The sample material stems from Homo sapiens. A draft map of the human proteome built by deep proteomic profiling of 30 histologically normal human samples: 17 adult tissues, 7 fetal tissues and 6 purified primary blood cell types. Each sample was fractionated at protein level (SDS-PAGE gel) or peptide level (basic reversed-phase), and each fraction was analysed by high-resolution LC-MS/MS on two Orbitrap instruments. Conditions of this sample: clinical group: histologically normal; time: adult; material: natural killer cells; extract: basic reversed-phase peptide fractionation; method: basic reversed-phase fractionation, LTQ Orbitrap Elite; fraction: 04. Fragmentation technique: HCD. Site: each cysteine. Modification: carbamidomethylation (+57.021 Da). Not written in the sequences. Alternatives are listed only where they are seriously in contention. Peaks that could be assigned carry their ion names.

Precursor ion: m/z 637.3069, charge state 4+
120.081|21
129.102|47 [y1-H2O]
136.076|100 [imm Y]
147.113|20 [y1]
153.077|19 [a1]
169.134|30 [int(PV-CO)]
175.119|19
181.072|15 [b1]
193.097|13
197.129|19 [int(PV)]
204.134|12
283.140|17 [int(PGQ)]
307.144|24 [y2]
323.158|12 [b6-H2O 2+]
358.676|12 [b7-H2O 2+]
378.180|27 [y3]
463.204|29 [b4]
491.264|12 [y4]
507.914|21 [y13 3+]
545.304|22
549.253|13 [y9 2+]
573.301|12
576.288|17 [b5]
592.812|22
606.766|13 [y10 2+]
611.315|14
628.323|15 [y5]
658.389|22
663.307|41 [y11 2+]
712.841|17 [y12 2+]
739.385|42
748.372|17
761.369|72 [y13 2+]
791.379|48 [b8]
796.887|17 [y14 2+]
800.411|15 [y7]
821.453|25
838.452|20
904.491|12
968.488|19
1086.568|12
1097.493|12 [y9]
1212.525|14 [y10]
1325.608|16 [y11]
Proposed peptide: (+43.01)-HPGQISAGYAPVLDCHTAHIACK, firm, 99%
Formula: C109H168N34O33S2; Precursor mass error: +1.2 ppm; Explained intensity: 70%; Backbone bonds with an ion: 16 of 22; From protein: Elongation factor 1-alpha 1 (EEF1A1, P68104); Position in protein: 349-371; Taxon: Homo sapiens; Neutral mass: 2545.198 Da; Residues the ladder does not order: P2-Q4, S6-G8, C15-H16, T17-A18